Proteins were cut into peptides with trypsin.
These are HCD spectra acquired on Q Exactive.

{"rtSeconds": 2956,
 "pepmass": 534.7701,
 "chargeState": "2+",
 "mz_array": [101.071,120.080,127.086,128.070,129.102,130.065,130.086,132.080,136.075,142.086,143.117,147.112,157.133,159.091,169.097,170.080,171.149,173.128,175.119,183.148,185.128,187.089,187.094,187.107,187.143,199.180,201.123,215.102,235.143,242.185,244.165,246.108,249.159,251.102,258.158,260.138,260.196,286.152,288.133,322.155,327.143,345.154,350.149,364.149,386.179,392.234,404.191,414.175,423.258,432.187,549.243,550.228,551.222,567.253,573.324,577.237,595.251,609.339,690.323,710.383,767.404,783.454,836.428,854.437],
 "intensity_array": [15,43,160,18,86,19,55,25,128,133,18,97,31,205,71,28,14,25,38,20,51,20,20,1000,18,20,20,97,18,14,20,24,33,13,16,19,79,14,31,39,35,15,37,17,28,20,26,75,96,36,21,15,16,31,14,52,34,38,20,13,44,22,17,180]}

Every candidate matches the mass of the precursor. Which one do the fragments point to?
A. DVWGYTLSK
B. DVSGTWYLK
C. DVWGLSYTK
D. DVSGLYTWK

B, that is, DVSGTWYLK. Count of matched b and y ions: 3 for A, 8 for B, 3 for C and 5 for D.

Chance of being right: 0.99
Peak annotations:
ion	m/z
y1	147.11
y2	260.20
y3	423.26
y4	609.34
y5	710.38
y6	767.40
y7	854.44
b2	215.10
y1-H2O	129.10
y1-NH3	130.09
y2-H2O	242.19
y7-H2O	836.43
a2	187.11
SGT internal	246.11
TW-CO internal	260.14
TW internal	288.13
WY-CO internal	322.16
GTW-H2O internal	327.14
GTW internal	345.15
WY internal	350.15
SGTW internal	432.19
Y immonium	136.08
W immonium	159.09